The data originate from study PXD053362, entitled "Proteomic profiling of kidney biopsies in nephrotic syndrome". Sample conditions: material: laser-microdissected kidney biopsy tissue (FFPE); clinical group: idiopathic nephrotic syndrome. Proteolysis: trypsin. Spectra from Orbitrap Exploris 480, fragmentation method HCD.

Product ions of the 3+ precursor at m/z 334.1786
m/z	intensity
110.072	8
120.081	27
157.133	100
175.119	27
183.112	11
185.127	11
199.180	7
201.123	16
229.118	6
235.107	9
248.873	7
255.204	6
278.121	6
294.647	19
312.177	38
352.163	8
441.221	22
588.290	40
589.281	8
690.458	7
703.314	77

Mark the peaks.
175.119 [y1 +R]; 312.177 [y2 +H]; 441.221 [y3 +E]; 588.290 [y4 +F]; 294.647 [y4^2+]; 703.314 [y5 +D]; 352.163 [y5^2+]; 185.127 [b2 +AI]; 157.133 [a2]; 201.123 [int. LD-CO]; 229.118 [int. LD]; 110.072 [immonium H]; 120.081 [immonium F]

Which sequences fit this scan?
AILDFEHR - confident, 99%

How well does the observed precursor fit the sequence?
Referenced to the computed m/z of 334.1785, the error is +0.2 ppm.

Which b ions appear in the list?
b2.